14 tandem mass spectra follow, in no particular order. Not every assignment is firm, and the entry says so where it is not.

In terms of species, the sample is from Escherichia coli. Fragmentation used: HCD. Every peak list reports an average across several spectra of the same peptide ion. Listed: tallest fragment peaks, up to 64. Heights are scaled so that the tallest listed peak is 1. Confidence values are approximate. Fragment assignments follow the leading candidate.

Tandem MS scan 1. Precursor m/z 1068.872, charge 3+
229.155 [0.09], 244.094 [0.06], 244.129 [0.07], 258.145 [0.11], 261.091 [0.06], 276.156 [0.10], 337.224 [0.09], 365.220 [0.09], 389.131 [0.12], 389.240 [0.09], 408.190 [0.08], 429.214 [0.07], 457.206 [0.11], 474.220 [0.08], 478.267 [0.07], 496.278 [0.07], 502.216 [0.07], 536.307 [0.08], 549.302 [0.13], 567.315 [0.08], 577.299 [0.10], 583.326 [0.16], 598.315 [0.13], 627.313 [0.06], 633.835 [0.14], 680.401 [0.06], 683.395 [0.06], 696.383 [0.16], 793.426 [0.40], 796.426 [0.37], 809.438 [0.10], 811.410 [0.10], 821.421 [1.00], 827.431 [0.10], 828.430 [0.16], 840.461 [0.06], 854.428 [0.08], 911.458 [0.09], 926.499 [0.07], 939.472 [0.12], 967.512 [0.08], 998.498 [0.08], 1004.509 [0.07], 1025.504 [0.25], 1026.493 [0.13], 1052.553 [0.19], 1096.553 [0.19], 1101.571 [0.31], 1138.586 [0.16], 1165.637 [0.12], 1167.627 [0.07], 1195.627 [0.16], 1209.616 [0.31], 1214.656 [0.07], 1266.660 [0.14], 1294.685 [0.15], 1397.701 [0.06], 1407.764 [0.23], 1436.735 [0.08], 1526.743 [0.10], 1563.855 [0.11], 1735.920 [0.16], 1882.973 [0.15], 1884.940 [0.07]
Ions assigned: 276.16: y2; 389.24: y3; 536.31: y4; 796.43: y6; 911.46: y7; 1025.50: y8; 1138.59: y9; 1209.62: y10; 1436.74: y12; 854.43: b8; 967.51: b9; 1096.55: b10; 1195.63: b11; 598.32: b11^2; 1266.66: b12; 633.84: b12^2; 1397.70: b13; 1526.74: b14; 998.50: b18^2; 258.15: y2-H2O; 811.41: b15-H2O^2; 1167.63: a11; 408.19: internal PYF; 1026.49: y8 M+1
Best candidate: E(pyro)LGTKDDLLEVAMELENIALNDPYFIEK, confident
Source protein: Citrate synthase (gltA, P0ABH7)

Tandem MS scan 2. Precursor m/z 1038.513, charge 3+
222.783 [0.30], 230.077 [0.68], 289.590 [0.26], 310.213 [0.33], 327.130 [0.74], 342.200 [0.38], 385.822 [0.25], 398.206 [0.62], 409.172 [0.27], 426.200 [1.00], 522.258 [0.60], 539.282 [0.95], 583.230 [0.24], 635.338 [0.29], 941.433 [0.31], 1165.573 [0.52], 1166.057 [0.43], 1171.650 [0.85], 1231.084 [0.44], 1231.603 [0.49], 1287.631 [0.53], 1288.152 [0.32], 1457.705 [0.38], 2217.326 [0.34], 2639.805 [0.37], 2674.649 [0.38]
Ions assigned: 1171.65: y10; 1166.06: y21^2; 1231.60: y22^2; 1288.15: y23^2; 230.08: b2; 327.13: b3; 426.20: b4; 539.28: b5; 409.17: b4-NH3; 522.26: b5-NH3; 635.34: b6-NH3; 398.21: a4; 310.21: internal PVL; 342.20: internal LDI
Best candidate: DNPVLIMGDMN(deam)ISPTDLDIGIGEENRKR, leaning; else DNPVLIMGDMNISPTDLDIGIGEEN(deam)RKR, doubtful
Source protein: Exodeoxyribonuclease III (xthA, P09030)

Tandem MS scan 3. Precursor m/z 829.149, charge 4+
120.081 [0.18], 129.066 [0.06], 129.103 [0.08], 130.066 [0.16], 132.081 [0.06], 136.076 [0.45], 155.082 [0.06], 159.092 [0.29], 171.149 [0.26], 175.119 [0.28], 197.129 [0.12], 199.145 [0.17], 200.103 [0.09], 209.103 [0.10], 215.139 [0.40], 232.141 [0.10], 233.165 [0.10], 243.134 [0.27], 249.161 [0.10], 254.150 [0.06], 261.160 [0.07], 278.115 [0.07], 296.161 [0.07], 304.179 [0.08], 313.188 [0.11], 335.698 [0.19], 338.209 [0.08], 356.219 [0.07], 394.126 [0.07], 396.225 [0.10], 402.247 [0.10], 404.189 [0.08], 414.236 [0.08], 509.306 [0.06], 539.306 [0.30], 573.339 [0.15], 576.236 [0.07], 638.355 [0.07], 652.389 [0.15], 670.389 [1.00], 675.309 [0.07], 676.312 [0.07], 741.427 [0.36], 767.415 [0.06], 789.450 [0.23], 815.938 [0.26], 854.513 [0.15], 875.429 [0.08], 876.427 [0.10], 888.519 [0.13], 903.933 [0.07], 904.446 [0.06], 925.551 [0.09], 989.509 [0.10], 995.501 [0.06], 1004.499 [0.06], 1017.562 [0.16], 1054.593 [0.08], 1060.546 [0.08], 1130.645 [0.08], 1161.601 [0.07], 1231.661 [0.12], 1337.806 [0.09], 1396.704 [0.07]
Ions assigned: 175.12: y1; 402.25: y3; 539.31: y4; 652.39: y5; 789.45: y6; 888.52: y7; 1017.56: y8; 1130.65: y9; 767.42: y13^2; 815.94: y14^2; 243.13: b2; 356.22: b3; 338.21: b3-H2O; 215.14: a2; 136.08: Imm-Y; 159.09: Imm-W
Best candidate: EILYNDIYNWDN(deam)EPSTNTLEVHIHNLR, leaning; else EILYN(deam)DIYNWDNEPSTNTLEVHIHNLR, doubtful; else EILYNDIYN(deam)WDNEPSTNTLEVHIHNLR, doubtful
Source protein: Transcriptional regulatory protein BasR (basR, P30843)

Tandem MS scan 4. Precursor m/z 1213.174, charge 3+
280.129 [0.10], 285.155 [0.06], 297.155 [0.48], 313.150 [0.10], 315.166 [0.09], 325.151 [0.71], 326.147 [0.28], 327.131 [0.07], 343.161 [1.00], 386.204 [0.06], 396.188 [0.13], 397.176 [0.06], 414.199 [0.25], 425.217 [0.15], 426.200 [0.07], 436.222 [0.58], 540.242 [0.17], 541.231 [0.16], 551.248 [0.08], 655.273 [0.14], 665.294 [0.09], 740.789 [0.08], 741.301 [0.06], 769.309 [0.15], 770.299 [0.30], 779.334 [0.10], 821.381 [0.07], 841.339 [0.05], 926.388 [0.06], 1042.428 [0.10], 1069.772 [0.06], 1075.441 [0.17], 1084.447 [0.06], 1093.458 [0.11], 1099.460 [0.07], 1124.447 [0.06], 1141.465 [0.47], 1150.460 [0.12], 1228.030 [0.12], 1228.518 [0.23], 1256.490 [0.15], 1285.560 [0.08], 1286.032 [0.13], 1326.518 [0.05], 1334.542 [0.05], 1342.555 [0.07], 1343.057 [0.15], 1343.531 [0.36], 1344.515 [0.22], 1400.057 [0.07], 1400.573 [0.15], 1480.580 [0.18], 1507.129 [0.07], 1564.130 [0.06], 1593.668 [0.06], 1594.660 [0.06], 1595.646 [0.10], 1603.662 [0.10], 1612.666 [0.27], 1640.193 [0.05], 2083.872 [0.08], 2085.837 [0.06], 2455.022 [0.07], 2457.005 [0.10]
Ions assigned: 436.22: y4; 551.25: y5; 665.29: y6; 779.33: y7; 1084.45: y10; 1141.47: y11; 1256.49: y12; 1343.53: y13; 1480.58: y14; 740.79: y14^2; 1593.67: y15; 2083.87: y21; 1042.43: y21^2; 1150.46: y23^2; 1228.52: y25^2; 1286.03: y26^2; 1343.06: y27^2; 1400.57: y28^2; 1507.13: y30^2; 1564.13: y31^2; 1612.67: y32^2; 343.16: b3; 414.20: b4; 1124.45: y11-NH3; 1326.52: y13-NH3; 1334.54: y27-NH3^2; 1603.66: y32-H2O^2; 325.15: b3-H2O; 396.19: b4-H2O; 397.18: b4-NH3; 821.38: b8-NH3; 1594.66: b16-NH3; 315.17: a3; 386.20: a4; 285.16: internal NVA; 326.15: internal PNN; 425.22: internal PNNV; 540.24: internal PNNVD; 741.30: y14^2 M+1; 1344.52: y13 M+1; 1595.65: b16-NH3 M+1
Best candidate: ENVAPNNVDNN(deam)GVN(deam)TGSGGTMLHSDGSSMNNDGMTK, leaning

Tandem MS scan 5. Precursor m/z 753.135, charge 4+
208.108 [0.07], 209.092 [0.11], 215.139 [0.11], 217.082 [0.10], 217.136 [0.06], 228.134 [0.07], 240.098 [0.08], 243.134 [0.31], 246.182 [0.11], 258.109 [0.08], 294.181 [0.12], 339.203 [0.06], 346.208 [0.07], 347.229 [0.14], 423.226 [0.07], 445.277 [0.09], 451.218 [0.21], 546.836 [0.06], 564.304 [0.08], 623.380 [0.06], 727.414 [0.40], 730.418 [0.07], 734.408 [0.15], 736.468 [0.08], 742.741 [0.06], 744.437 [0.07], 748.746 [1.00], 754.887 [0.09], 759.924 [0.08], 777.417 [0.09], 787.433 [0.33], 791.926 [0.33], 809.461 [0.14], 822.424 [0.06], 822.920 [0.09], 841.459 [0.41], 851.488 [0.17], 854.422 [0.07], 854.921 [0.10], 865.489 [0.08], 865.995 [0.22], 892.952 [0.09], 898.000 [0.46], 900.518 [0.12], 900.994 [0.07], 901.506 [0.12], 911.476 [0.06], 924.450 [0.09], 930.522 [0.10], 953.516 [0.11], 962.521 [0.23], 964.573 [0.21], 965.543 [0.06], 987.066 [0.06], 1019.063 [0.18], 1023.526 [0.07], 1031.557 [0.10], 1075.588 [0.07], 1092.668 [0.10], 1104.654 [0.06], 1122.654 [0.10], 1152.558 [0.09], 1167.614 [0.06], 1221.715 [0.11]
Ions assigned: 346.21: y3; 445.28: y4; 730.42: y7; 787.43: y8; 900.52: y9; 1031.56: y10; 240.10: b2; 901.51: y9 M+1
Best candidate: E(pyro)QM(ox)SAAGFTLAGADHAIIPVMLGDAVVAQK, leaning; else E(pyro)QMSAAGFTLAGADHAIIPVM(ox)LGDAVVAQK, doubtful
Source protein: 2-amino-3-ketobutyrate coenzyme A ligase (kbl, P0AB77)

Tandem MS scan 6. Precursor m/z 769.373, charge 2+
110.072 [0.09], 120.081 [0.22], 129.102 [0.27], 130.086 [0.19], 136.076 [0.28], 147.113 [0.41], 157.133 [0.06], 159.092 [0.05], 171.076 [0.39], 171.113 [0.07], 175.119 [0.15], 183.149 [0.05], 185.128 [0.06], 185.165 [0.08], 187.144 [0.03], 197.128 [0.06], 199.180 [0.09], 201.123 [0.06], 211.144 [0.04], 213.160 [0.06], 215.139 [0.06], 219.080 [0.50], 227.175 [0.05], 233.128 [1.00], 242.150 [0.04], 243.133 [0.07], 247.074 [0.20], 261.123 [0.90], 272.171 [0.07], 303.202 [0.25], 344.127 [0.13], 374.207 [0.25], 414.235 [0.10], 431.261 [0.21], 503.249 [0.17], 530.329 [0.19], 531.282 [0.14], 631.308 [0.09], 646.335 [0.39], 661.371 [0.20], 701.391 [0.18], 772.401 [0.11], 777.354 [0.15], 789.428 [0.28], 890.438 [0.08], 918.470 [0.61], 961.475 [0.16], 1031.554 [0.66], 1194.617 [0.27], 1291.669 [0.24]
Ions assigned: 147.11: y1; 303.20: y3; 431.26: y4; 530.33: y5; 661.37: y6; 789.43: y7; 918.47: y8; 1031.55: y9; 1194.62: y10; 1291.67: y11; 646.34: y11^2; 247.07: b2; 344.13: b3; 129.10: y1-H2O; 130.09: y1-NH3; 414.24: y4-NH3; 772.40: y7-NH3; 219.08: a2; 215.14: internal LE-CO; 233.13: internal PY-CO; 243.13: internal LE; 261.12: internal PY; 374.21: internal PYL; 503.25: internal PYLE; 631.31: internal PYLEQ; 136.08: Imm-Y
Best candidate: DMPYLEQMVQGVK, confident
Source protein: Biotin synthase (bioB, P12996)

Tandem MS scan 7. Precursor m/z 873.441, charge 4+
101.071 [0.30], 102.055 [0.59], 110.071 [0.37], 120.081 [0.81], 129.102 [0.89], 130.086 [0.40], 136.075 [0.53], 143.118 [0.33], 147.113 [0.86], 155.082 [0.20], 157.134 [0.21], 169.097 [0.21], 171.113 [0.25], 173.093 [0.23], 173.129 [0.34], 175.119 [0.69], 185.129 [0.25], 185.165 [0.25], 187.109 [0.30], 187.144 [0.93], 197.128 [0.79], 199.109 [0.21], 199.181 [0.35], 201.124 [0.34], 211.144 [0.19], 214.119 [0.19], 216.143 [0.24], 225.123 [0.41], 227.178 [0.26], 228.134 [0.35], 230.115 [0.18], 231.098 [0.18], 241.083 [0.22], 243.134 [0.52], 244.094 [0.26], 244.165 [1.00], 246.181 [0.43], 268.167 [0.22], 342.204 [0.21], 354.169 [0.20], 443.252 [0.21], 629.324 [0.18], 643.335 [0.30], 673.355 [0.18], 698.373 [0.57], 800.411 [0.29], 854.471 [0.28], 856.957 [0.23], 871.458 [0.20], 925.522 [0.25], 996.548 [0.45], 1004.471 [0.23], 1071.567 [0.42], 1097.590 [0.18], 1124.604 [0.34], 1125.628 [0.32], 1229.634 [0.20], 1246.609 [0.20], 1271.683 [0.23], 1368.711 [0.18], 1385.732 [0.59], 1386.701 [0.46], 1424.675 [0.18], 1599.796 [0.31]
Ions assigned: 147.11: y1; 246.18: y2; 698.37: y6; 854.47: y7; 925.52: y8; 996.55: y9; 1124.60: y10; 1271.68: y11; 1386.70: y12; 643.34: y17^3; 243.13: b2; 871.46: b7; 1246.61: b10; 129.10: y1-H2O; 130.09: y1-NH3; 225.12: b2-H2O; 354.17: b3-H2O; 102.06: a1; 342.20: internal LLD; 443.25: internal TLLD; 101.07: Imm-Q; 120.08: Imm-F; 136.08: Imm-Y
Best candidate: ELEETIRPYDM(ox)GITLLDVN(deam)FQAARPPEEVK, fairly confident
Source protein: Modulator of FtsH protease HflK (hflK, P0ABC7)

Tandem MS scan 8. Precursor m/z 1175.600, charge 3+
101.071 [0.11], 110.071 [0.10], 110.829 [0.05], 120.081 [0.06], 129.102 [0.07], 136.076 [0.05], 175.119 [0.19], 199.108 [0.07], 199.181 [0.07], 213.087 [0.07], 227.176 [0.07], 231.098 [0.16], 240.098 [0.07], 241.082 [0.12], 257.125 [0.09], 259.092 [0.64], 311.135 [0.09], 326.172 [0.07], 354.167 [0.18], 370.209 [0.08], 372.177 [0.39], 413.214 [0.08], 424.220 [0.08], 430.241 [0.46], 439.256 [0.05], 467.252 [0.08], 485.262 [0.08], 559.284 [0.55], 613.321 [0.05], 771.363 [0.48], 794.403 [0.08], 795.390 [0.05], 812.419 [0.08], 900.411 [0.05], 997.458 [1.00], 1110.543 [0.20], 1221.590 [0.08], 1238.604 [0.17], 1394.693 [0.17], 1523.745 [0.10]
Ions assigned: 175.12: y1; 430.24: y4; 559.28: y5; 771.36: y7; 900.41: y8; 997.46: y9; 1110.54: y10; 1238.60: y11; 1394.69: y13; 1523.75: y14; 259.09: b2; 372.18: b3; 485.26: b4; 613.32: b5; 812.42: b7; 413.21: y4-NH3; 241.08: b2-H2O; 354.17: b3-H2O; 467.25: b4-H2O; 794.40: b7-H2O; 795.39: b7-NH3; 231.10: a2; 199.18: internal LL-CO; 213.09: internal PD; 227.18: internal LL; 257.13: internal QQ; 370.21: internal LQQ; 101.07: Imm-Q; 110.07: Imm-H
Best candidate: EELLQQALVAQLAHSEQLEGVQLPEPDEPSAR, fairly confident
Source protein: ABC transporter ATP-binding protein ModF (modF, P31060)

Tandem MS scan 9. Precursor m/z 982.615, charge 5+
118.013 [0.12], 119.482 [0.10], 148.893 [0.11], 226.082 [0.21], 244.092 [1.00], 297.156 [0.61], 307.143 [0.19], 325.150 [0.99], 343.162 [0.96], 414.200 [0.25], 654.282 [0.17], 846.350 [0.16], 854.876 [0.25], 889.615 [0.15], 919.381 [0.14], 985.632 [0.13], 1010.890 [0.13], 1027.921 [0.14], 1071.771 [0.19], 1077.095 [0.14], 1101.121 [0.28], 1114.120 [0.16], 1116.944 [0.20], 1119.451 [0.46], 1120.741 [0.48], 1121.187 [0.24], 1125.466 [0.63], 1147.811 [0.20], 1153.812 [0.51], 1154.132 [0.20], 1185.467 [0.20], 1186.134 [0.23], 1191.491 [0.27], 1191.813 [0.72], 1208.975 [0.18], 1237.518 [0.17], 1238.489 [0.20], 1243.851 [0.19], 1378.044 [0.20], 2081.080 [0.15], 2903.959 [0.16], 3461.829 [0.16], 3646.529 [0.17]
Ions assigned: 307.14: y2; 854.88: y14^2; 1119.45: y31^3; 244.09: b2; 343.16: b3; 414.20: b4; 846.35: y14-NH3^2; 226.08: b2-H2O; 325.15: b3-H2O; 654.28: internal PNNVDN
Best candidate: ENVAPNNVDNN(deam)GVNTGSGGTMLHSDGSSMNNDGMTKDEEHKNTMC(cam)K, doubtful; else ENVAPNNVDNNGVNTGSGGTMLHSDGSSMNNDGMTKDEEHKN(deam)TMC(cam)K, doubtful; else ENVAPNNVDNNGVN(deam)TGSGGTMLHSDGSSMNNDGMTKDEEHKNTMC(cam)K, doubtful; else ENVAPN(deam)NVDNNGVNTGSGGTMLHSDGSSMNNDGMTKDEEHKNTMC(cam)K, doubtful

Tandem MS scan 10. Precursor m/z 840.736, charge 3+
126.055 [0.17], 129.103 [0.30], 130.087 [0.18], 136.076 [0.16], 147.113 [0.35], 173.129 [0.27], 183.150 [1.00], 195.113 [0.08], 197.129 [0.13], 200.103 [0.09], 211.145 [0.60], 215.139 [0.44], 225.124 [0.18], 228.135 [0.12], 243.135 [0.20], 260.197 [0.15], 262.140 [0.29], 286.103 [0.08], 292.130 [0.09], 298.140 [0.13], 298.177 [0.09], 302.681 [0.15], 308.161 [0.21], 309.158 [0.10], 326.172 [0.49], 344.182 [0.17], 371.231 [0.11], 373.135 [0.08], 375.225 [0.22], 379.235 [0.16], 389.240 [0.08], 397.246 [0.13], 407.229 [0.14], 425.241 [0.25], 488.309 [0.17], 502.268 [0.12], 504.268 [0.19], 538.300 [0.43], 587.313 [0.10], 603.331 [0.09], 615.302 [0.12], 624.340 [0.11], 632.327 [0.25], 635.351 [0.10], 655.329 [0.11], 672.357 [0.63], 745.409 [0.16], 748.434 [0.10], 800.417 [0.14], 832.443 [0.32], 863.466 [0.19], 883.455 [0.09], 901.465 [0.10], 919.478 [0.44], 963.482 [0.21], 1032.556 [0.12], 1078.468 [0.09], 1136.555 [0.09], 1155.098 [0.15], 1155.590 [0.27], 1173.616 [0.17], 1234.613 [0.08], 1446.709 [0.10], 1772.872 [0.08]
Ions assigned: 147.11: y1; 260.20: y2; 389.24: y3; 504.27: y4; 632.33: y5; 745.41: y6; 832.44: y7; 919.48: y8; 1032.56: y9; 1234.61: y11; 225.12: b2; 326.17: b3; 425.24: b4; 624.34: b6; 129.10: y1-H2O; 130.09: y1-NH3; 371.23: y3-H2O; 615.30: y5-NH3; 901.47: y8-H2O; 308.16: b3-H2O; 407.23: b4-H2O; 197.13: a2; 298.18: a3; 397.25: a4; 373.14: internal QDE
Best candidate: E(pyro)LTVQASTGTNSDSDLSSIQDEIK, confident

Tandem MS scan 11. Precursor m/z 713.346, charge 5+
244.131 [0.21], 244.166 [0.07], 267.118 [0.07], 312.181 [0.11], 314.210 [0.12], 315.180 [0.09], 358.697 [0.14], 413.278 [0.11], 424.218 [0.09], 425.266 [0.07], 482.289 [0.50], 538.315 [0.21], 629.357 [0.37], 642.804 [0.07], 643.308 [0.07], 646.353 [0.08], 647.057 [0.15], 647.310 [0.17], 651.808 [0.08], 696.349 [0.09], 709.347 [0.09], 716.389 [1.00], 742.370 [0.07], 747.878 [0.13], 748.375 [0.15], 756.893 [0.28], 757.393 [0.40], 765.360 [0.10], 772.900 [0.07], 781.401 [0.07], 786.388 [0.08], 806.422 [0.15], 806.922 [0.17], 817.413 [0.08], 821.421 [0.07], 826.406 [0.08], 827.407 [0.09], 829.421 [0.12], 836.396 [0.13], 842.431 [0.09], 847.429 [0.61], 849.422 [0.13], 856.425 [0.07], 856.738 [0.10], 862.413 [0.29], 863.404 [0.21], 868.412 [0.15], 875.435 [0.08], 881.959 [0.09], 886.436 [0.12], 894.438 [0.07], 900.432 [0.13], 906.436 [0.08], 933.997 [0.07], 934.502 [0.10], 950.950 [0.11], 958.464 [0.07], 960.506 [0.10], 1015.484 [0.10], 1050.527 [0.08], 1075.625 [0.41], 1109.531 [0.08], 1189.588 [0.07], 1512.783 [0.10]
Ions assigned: 312.18: y2; 425.27: y3; 482.29: y4; 629.36: y5; 315.18: y5^2; 716.39: y6; 358.70: y6^2; 847.43: y7; 424.22: y7^2; 960.51: y8; 1189.59: y10; 748.38: b20^3; 868.41: b23^3; 829.42: y7-H2O; 651.81: y11-H2O^2
Best candidate: EQKADMVAHVFHSVASKYDVMNDLMSFGIHR, fairly confident
Source protein: Ubiquinone/menaquinone biosynthesis C-methyltransferase UbiE (ubiE, P0A887)

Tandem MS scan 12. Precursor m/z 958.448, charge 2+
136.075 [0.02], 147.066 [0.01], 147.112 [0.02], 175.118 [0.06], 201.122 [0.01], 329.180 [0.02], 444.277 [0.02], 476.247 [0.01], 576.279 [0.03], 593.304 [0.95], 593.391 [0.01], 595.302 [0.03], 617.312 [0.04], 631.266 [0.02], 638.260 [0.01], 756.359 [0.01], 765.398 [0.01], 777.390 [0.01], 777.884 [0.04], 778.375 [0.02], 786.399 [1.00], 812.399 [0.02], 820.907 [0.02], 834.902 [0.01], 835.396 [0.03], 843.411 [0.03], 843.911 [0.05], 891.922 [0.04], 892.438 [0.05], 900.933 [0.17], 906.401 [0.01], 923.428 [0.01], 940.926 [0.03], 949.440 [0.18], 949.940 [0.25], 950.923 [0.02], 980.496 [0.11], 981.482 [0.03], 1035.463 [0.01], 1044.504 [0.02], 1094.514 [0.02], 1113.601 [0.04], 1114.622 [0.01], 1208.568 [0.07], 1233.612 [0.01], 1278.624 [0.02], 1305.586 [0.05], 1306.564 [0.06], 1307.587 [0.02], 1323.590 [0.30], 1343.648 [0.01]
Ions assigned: 175.12: y1; 593.30: y5; 923.43: y8; 1278.62: y11; 786.40: y13^2; 843.91: y14^2; 900.93: y15^2; 638.26: b5; 1094.51: b9; 1208.57: b10; 1323.59: b11; 576.28: y5-NH3; 906.40: y8-NH3; 777.39: y13-H2O^2; 777.88: y13-NH3^2; 834.90: y14-H2O^2; 835.40: y14-NH3^2; 891.92: y15-H2O^2; 1305.59: b11-H2O; 1306.56: b11-NH3; 949.44: parent-H2O^2; 949.94: parent-NH3^2; 329.18: internal LTN; 778.38: y13-NH3^2 M+1; 892.44: y15-H2O^2 M+1; 1307.59: b11-NH3 M+1
Best candidate: DNN(deam)HRELLTNDPFSSR, fairly confident
Source protein: Uncharacterized lipoprotein YbjP (ybjP, P75818)

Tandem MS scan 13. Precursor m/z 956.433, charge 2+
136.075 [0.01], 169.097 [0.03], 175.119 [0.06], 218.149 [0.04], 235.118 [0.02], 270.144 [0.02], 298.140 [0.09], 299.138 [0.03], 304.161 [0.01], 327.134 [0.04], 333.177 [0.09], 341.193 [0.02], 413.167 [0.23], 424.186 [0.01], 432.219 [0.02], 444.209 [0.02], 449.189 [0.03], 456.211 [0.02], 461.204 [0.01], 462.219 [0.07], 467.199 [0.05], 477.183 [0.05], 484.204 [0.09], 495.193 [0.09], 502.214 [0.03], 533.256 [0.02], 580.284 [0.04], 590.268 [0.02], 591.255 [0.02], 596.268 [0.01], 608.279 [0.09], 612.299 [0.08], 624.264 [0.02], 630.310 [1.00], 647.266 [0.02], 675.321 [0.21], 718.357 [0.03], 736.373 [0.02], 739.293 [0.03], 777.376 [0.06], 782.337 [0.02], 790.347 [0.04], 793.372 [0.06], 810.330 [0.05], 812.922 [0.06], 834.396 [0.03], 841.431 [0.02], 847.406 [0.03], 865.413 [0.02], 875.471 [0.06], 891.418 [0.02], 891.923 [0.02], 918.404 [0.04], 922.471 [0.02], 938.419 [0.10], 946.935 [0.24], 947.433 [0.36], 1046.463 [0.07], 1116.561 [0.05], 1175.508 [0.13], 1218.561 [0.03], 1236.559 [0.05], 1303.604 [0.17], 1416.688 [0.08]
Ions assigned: 175.12: y1; 304.16: y2; 432.22: y3; 675.32: y5; 790.35: y6; 918.40: y7; 1046.46: y8; 1175.51: y9; 1303.60: y10; 1416.69: y11; 777.38: y12^2; 834.40: y13^2; 591.26: b5-H2O; 947.43: parent-H2O^2
Best candidate: EN(deam)NHLKEQQN(deam)GWQER, leaning; else ENN(deam)HLKEQQN(deam)GWQER, doubtful
Source protein: Cell division protein ZapB (zapB, P0AF36)

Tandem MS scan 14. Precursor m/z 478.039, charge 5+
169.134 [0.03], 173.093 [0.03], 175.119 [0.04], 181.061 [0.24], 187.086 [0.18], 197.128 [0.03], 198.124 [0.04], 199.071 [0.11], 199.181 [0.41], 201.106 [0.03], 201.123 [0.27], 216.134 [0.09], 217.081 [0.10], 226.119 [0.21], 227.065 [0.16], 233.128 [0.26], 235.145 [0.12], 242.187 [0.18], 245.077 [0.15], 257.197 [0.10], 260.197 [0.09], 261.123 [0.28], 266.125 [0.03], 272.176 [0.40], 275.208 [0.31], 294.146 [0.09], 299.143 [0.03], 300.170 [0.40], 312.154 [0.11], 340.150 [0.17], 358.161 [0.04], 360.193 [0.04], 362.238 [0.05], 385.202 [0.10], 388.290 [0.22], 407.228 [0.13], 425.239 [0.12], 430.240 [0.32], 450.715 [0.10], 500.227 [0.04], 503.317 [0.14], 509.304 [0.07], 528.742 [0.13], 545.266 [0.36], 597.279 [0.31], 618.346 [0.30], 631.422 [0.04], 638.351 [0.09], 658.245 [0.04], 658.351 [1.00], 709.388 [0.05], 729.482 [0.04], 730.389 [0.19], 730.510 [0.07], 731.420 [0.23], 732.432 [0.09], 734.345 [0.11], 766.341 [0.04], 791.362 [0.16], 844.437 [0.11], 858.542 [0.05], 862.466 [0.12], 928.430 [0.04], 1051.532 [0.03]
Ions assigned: 275.21: y2; 388.29: y3; 503.32: y4; 618.35: y5; 731.42: y6; 862.47: y7; 227.07: b2; 340.15: b3; 257.20: y2-H2O; 199.07: a2; 312.15: a3; 732.43: y6 M+1
Best candidate: E(pyro)DLIPM(ox)RPDHGHQMLDDLKK, fairly confident; else E(pyro)DLIPMRPDHGHQM(ox)LDDLKK, doubtful
Source protein: Mannonate dehydratase (uxuA, P24215)